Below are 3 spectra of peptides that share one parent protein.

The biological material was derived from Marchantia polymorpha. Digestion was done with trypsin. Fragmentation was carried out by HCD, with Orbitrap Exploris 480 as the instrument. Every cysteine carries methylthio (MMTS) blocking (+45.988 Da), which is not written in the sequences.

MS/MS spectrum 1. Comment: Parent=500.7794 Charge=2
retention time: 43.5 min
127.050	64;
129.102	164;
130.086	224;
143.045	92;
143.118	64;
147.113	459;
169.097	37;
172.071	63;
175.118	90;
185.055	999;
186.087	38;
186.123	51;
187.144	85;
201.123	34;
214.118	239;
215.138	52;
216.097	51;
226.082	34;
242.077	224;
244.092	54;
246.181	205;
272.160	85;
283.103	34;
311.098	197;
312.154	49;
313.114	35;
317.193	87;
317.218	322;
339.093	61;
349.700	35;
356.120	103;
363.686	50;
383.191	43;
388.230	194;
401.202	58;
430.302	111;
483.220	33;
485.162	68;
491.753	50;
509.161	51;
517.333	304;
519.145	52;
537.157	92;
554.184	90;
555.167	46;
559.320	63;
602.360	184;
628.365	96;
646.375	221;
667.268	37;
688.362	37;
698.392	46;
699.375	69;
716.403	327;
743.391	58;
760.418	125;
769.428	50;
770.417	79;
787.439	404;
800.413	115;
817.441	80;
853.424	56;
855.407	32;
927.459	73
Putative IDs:
- GGVANTLAAAR (confidence 0.99)
Assigned peaks:
y8 787.44
y7 716.40
b3 214.12
y4 388.23
y6 602.36
y1 175.12
y3 317.19
y8-NH3 770.42
y7-NH3 699.38
a3 186.12
y8-H2O 769.43
y7-H2O 698.39
y7-H2O++ 349.70
b6-NH3 483.22

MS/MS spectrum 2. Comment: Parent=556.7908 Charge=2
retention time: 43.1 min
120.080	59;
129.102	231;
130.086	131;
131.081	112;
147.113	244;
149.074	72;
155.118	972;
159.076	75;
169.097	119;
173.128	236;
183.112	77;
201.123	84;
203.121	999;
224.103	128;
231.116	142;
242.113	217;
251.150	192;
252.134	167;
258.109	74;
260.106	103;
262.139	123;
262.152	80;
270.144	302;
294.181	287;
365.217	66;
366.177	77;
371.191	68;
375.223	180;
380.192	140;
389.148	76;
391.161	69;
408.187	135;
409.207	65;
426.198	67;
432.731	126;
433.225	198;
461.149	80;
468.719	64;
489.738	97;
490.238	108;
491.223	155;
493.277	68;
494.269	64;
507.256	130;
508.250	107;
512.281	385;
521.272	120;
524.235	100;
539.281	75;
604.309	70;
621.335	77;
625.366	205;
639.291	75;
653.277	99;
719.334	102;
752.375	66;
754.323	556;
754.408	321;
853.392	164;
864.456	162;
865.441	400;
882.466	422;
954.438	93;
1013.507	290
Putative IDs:
- VMQEIHLDK (confidence 0.99)
Assigned peaks:
a2 203.12
y7 882.47
y7-NH3 865.44
y4 512.28
y6 754.41
y8 1013.51
y1 147.11
y1-H2O 129.10
y5 625.37
y7-NH3++ 433.23
int. IH 251.15
y3 375.22
y7-H2O 864.46
b2 231.12
int. EIH 380.19
y1-NH3 130.09
y8++ 507.26
y7-H2O++ 432.73
y2 262.14
int. QEIH 508.25
int. MQ 260.11
int. HLD 366.18
int. MQE 389.15
int. QE 258.11
int. QEI 371.19
int. EIHL 493.28
y4-H2O 494.27

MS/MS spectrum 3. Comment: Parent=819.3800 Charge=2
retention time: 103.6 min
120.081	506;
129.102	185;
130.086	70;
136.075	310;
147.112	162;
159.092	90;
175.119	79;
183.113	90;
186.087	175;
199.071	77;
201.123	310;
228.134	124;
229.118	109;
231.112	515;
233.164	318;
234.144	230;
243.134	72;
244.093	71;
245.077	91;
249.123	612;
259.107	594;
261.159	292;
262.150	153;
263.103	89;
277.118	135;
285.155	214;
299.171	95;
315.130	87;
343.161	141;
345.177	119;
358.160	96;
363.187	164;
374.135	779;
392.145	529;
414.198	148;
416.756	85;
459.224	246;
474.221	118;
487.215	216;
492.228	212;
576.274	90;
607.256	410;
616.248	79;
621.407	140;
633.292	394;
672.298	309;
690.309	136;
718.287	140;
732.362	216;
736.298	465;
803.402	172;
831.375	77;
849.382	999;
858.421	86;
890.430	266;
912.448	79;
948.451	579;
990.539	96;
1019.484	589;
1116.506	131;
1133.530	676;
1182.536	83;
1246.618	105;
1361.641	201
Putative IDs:
- EFDINAVLEDEESK (confidence 0.99)
Assigned peaks:
y7 849.38
b3-H2O 374.14
y10 1133.53
a2 249.12
b2-H2O 259.11
y9 1019.48
y8 948.45
b3 392.15
imm(F) 120.08
y6 736.30
y5 607.26
int. DI-CO 201.12
b6-H2O 672.30
y2 234.14
b4-H2O 487.22
int. NAV 285.16
y4 492.23
y12 1361.64
y1-H2O 129.10
int. NA 186.09
y3 363.19
y1 147.11
int. DINA 414.20
int. DIN 343.16
y6-H2O 718.29
b6 690.31
b2 277.12
y10-NH3 1116.51
int. IN 228.13
y3-H2O 345.18
y4-H2O 474.22
int. DI 229.12
y11 1246.62
int. LED 358.16
int. INA 299.17
int. ED 245.08
int. FD 263.10
y7-H2O 831.38
int. LE 243.13
y1-NH3 130.09

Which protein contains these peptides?
CP-type G domain-containing protein (AXG93_4697s1010, A0A176VR49).

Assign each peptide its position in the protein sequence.
VMQEIHLDK (313-321), GGVANTLAAAR (402-412), EFDINAVLEDEESK (450-463).

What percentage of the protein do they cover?
Covered: 34 of 520 residues = 7%.